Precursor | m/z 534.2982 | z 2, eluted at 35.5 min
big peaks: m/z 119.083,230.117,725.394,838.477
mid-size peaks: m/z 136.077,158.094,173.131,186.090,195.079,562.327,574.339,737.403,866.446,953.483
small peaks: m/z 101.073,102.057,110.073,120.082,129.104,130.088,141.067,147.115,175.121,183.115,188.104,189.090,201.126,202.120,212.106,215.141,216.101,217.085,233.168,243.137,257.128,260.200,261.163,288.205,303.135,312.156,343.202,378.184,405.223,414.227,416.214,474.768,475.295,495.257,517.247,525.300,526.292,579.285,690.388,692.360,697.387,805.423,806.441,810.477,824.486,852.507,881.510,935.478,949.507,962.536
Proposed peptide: TQLYSSQLK
Estimated confidence: 99%
PTMs: none | Formula: C47H78N12O16 | Share of listed intensity explained: 43% | Cleavages seen: 6 of 8 | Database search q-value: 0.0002 | Measured neutral mass: 1066.582 Da
What each peak is:
147.115,y1
260.200,y2
475.295,y4
562.327,y5
725.394,y6
838.477,y7
230.117,b2
343.202,b3
129.104,y1-H2O
130.088,y1-NH3
949.507,y8-NH3
474.768,y8-H2O++
212.106,b2-H2O
202.120,a2
303.135,internal SSQ
101.073,imm(Q)
136.077,imm(Y)

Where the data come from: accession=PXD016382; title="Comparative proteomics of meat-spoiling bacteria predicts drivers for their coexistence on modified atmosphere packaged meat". Conditions of this sample: material: bacterial cells; medium: meat simulation medium; time: exponential growth phase. The proteins were cleaved with trypsin. MS instrument: Q Exactive HF-X | fragmentation: HCD.